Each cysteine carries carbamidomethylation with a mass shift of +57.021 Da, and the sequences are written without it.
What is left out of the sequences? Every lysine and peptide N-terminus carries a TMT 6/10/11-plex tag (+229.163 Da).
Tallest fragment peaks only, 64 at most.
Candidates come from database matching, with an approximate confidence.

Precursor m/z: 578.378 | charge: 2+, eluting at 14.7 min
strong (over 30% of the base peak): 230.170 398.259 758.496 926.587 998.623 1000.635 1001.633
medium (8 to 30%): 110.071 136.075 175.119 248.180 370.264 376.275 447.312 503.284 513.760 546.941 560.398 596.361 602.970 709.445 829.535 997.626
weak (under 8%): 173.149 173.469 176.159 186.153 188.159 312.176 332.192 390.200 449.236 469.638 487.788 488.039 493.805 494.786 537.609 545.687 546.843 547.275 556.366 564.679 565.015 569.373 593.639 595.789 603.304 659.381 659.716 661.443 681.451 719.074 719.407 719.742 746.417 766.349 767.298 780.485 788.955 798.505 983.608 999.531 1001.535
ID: PAPTIAK 0.90
Modified residues: only the fixed ones
Bonds covered: 6 of 6
Observed mass: 1154.741 Da
Order not fixed by the main ion series: none
Assigned peaks: tag ion (230.170); a2 (370.264); y1 (376.275); b2 (398.259); y2 (447.312); y3 (560.398); parent-H2O++ (569.373); b4 (596.361); y4 (661.443); a5 (681.451); b5 (709.445); y5 (758.496); b6 (780.485); y6 (829.535)

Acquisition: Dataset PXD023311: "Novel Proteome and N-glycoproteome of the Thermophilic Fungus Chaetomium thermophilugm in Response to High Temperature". Sample: Thermochaetoides thermophila. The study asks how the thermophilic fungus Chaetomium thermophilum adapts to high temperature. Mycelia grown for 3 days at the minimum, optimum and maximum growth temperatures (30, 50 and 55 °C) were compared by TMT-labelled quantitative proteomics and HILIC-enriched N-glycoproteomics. Sample conditions: strain: CGMCC 3.17990; material: mycelium; medium: CCM medium; time: 3 days growth; temperature: 30, 50 and 55 °C mixed in one TMT set; fraction: 17. The digest was prepared with trypsin. Mass spectrometer Q Exactive Plus, fragmentation HCD.